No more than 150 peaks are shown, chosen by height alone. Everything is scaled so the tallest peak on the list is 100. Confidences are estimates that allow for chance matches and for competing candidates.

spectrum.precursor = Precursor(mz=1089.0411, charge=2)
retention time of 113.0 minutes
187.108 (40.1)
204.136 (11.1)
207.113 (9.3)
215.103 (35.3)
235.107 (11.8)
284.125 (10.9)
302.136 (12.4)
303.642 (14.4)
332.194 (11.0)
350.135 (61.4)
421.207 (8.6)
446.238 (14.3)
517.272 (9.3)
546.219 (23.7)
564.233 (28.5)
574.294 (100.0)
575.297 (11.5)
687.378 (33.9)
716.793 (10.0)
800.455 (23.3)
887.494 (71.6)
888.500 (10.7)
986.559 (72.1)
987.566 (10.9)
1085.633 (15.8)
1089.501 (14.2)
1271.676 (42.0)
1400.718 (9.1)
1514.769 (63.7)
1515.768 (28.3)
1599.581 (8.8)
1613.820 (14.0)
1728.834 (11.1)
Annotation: 187.108 is a2 | 204.136 is y2 | 207.113 is int(SF-CO) | 215.103 is b2 | 235.107 is int(SF) | 284.125 is b3-H2O | 302.136 is b3 | 332.194 is y4 | 350.135 is int(SFD) | 446.238 is y5 | 517.272 is y6 | 546.219 is b5-H2O | 564.233 is b5 | 574.294 is y7 | 575.297 is y7 isotope | 687.378 is y8 | 800.455 is y9 | 887.494 is y10 | 888.500 is y10 isotope | 986.559 is y11 | 987.566 is y11 isotope | 1085.633 is y12 | 1271.676 is y14 | 1400.718 is y15 | 1514.769 is y16 | 1515.768 is y16 isotope | 1613.820 is y17
What it could be:
- DVSFDVNEGEVVSLIGANGAGK, probability 99%
PTMs: none
Monoisotopic mass: 2176.0648 Da
Bonds covered: 16 of 21
Protein match: ABC transporter ATP-binding protein (IGS65_000440, A0AAX1K2H8)
Location: 21-42
Species: Streptococcus mutans
Observed mass: 2176.068 Da
Order not fixed by the main ion series: D1-V2, F4-D5, G9-E10, G19-A20, G21-K22

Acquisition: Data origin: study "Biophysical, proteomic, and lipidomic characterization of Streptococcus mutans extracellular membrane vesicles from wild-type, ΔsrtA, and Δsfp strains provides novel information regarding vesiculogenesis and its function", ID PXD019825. This one is from Streptococcus mutans serotype C. Experimental condition: material: cytoplasmic membrane; medium: Terleckyj defined medium; genotype: sfp deletion. Proteins were cut into peptides with trypsin. Instrument = Q Exactive HF.